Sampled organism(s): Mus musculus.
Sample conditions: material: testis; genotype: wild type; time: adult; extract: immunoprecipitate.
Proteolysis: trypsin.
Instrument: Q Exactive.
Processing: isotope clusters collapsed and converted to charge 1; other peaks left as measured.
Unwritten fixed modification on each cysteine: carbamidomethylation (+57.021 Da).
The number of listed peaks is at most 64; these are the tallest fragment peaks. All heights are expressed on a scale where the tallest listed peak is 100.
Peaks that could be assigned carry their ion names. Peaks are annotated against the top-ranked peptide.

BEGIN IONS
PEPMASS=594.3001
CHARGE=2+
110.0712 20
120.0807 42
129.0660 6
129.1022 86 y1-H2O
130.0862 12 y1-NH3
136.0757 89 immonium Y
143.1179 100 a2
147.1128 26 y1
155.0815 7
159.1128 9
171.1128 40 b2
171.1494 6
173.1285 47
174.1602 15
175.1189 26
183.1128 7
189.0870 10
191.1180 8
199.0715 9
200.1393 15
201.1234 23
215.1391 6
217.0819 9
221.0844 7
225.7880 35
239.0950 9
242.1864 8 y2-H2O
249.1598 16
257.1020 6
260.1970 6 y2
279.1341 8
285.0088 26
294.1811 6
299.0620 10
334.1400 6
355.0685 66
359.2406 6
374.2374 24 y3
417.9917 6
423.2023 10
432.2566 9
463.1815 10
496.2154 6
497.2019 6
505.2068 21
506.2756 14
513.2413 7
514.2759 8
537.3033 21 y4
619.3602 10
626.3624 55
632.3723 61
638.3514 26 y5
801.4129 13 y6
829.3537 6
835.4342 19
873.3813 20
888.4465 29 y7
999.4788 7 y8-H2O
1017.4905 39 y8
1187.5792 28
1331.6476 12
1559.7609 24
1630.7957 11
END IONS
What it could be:
1. AVESYTYNIK [0.99]
Chemical formula: C54H82N12O18; Theoretical neutral mass: 1186.5870 Da; Share of listed intensity explained: 39%; Bonds covered: 8 of 9; Order taken from the database: A1-V2